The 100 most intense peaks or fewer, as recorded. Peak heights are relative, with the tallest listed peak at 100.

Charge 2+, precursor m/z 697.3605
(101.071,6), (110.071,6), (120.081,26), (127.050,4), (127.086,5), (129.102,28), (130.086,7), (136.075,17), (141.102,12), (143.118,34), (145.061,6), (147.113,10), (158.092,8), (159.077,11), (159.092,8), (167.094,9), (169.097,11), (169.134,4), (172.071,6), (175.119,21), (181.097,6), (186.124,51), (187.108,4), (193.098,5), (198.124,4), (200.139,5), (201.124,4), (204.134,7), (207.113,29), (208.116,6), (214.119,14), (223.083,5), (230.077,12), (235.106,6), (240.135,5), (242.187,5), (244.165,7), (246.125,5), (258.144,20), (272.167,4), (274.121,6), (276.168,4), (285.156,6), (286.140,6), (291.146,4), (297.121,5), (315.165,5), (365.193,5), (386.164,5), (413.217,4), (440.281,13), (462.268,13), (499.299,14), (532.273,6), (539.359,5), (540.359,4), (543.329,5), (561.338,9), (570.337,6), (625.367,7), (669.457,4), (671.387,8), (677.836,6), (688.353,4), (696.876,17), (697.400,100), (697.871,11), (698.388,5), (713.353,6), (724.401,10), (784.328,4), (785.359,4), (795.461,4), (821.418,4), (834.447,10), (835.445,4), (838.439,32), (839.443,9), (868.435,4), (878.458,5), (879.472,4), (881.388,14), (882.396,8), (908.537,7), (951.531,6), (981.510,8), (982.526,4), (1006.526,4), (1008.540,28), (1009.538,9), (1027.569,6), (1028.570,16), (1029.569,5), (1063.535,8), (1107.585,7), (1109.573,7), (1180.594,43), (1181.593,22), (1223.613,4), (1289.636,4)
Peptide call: NVD(cam)GINYVSVTR (fairly confident)
Mods: carbamidomethylation on D3 | Mass error: +4.8 ppm | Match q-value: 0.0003 | Protein match: Cathepsin Z (CTSZ, A0A9L0SA27) | Precursor neutral mass: 1392.706 Da | Stretches of unproven order: N1-V2, S9-V10
Fragment assignments: 175.119 (y1), 276.168 (y2), 462.268 (y4), 561.338 (y5), 724.401 (y6), 838.439 (y7), 951.531 (y8), 1008.540 (y9), 1180.594 (y10), 214.119 (b2), 386.164 (b3), 158.092 (y1-NH3), 543.329 (y5-H2O), 821.418 (y7-NH3), 186.124 (a2), 688.353 (precursor-H2O^2), 285.156 (internal GIN), 136.075 (imm(Y)), 839.443 (y7 iso1), 1009.538 (y9 iso1), 1181.593 (y10 iso1)

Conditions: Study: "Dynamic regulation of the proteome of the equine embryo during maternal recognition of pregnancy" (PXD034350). The analysed material came from Equus caballus. Embryo samples concentrated on 10K Amicon filters, short SDS-PAGE, in-gel reduction, alkylation, LysC and trypsin digestion; nano-LC on a 50 cm C18 EasySpray column coupled to a Q Exactive HF-X, data-dependent acquisition, MaxQuant analysis. Sample details: material: embryo (conceptus). The sample was digested using trypsin. Dissociation method: HCD.